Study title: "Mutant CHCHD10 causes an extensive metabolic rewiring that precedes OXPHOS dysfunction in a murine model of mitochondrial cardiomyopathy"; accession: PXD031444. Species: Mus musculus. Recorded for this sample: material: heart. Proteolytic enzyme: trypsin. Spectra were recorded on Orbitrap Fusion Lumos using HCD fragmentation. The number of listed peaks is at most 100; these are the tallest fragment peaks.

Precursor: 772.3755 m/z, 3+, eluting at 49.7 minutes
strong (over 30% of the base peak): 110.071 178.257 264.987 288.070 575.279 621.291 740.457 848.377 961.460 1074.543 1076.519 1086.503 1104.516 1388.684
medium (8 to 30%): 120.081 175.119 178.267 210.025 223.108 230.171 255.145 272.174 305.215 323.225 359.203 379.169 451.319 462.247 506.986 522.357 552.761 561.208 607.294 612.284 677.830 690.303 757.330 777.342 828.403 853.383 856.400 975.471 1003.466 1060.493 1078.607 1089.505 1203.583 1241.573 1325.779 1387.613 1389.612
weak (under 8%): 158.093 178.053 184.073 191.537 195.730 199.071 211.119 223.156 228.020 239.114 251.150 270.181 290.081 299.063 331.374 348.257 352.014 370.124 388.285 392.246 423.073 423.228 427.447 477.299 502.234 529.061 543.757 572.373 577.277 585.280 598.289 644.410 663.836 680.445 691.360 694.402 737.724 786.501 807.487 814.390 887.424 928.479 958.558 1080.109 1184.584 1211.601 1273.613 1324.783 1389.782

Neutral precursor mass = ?
2314.105 Da, which is the difference m/z − 1.00728 multiplied by 3.

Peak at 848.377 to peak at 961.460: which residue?
The residue mass of leucine or isoleucine (L/I) is 113.084, which matches the gap of 113.083.

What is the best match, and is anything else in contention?
C(cam)EDRPVVFTHLLASDSESPR - very high

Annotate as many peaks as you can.
110.07 Imm-H, 120.08 Imm-F, 158.09 y(1)-NH3, 175.12 y(1), 211.12 internal TH-CO, 223.16 internal HL-CO, 239.11 internal TH, 251.15 internal HL, 255.15 y(2)-NH3, 272.17 y(2), 290.08 b(2), 359.20 y(3), 379.17 b(6)^2, 502.23 b(8)^2, 543.76 b(9)-H2O^2, 552.76 b(9)^2, 561.21 b(4), 575.28 y(5), 612.28 b(10)-H2O^2, 621.29 b(10)^2, 677.83 b(11)^2, 690.30 y(6), 757.33 b(6), 777.34 y(7), 828.40 a(7), 848.38 y(8), 856.40 b(7), 961.46 y(9), 975.47 a(8), 1003.47 b(8), 1074.54 y(10), 1076.52 a(9), 1086.50 b(9)-H2O, 1104.52 b(9), 1211.60 y(11), 1241.57 b(10)

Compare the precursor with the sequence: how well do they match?
The calculated m/z is 772.3743, so the error is +1.5 ppm.